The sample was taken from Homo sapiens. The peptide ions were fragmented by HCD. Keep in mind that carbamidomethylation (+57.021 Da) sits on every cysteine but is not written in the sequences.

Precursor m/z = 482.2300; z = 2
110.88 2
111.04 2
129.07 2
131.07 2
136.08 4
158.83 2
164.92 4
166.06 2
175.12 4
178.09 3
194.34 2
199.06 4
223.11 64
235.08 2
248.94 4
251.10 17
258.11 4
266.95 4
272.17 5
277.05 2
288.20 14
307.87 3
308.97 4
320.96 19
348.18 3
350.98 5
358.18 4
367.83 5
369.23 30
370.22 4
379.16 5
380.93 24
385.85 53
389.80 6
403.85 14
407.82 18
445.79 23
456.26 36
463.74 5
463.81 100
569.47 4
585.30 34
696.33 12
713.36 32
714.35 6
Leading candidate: SYQESPPR
Confidence: very high, 99%
Modified residues: none | Calculated mass: 962.4458 Da | Mass error: -0.3 ppm | Backbone bonds with an ion: 6 of 7 | Protein match: 5'-AMP-activated protein kinase subunit gamma-2 (PRKAG2, Q9UGJ0) | Residues: 109-116 | Organism: Homo sapiens | Neutral mass: 962.445 Da
Identified fragments:
y1: 175.12
y2: 272.17
y3: 369.23
y4: 456.26
y5: 585.30
y6: 713.36
b2: 251.10
b3: 379.16
y6-NH3: 696.33
y6-H2O 2+: 348.18
a2: 223.11
int. QE: 258.11
imm. Y: 136.08